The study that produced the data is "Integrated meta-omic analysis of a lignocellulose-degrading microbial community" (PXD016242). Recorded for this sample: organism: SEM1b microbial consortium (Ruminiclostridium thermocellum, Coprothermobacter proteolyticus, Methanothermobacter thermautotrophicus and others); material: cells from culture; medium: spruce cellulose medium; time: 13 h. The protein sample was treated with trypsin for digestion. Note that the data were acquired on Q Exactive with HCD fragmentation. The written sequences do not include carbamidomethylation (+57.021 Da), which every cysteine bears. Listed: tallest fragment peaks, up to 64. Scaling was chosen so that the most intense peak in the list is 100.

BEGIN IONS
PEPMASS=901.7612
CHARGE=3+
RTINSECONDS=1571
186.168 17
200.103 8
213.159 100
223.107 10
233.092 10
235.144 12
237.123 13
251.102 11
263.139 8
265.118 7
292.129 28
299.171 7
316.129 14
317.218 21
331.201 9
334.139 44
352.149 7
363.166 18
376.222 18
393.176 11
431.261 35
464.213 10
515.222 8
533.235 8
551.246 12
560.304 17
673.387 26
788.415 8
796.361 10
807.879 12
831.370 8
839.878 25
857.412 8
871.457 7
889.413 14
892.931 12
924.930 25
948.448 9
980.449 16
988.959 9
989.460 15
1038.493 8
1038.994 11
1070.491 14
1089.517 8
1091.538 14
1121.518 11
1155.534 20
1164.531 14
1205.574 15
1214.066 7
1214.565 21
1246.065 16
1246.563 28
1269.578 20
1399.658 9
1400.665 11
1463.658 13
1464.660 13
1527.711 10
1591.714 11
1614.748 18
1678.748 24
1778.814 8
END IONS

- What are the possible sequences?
  IVYSTYQAVSGAGHNGYM(ox)DLENGLK
Match probability: 99%
Next best: n/a

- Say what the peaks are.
  317.218 y3; 431.261 y4; 560.304 y5; 673.387 y6; 788.415 y7; 1155.534 y10; 1269.578 y11; 1463.658 y13; 1591.714 y15; 796.361 y15++; 1678.748 y16; 839.878 y16++; 889.413 y17++; 924.930 y18++; 988.959 y19++; 1070.491 y20++; 1164.531 y22++; 1246.065 y23++; 213.159 b2; 376.222 b3; 871.457 y8-CH4SO; 1091.538 y10-CH4SO; 1205.574 y11-CH4SO; 1399.658 y13-CH4SO; 1527.711 y15-CH4SO; 1614.748 y16-CH4SO; 807.879 y16-CH4SO++; 831.370 y16-NH3++; 857.412 y17-CH4SO++; 892.931 y18-CH4SO++; 980.449 y19-NH3++; 1038.493 y20-CH4SO++; 1214.066 y23-CH4SO++; 200.103 internal QA; 223.107 internal YS-CO; 233.092 internal YS-H2O; 235.144 internal VY-CO; 237.123 internal TY-CO; 251.102 internal YS; 263.139 internal VY; 265.118 internal TY; 292.129 internal YQ; 299.171 internal QAV; 334.139 internal YST-H2O; 352.149 internal YST; 363.166 internal YQA; 393.176 internal TYQ; 464.213 internal TYQA; 989.460 y19++ iso1; 1038.994 y20-CH4SO++ iso1; 1214.565 y23-CH4SO++ iso1; 1246.563 y23++ iso1; 1400.665 y13-CH4SO iso1; 1464.660 y13 iso1

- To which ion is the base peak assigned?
  The signal at m/z 213.159 is annotated b2: the first 2 residues (IV), charge 1+.

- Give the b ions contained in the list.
  b2 and b3.

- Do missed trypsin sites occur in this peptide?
  No missed sites.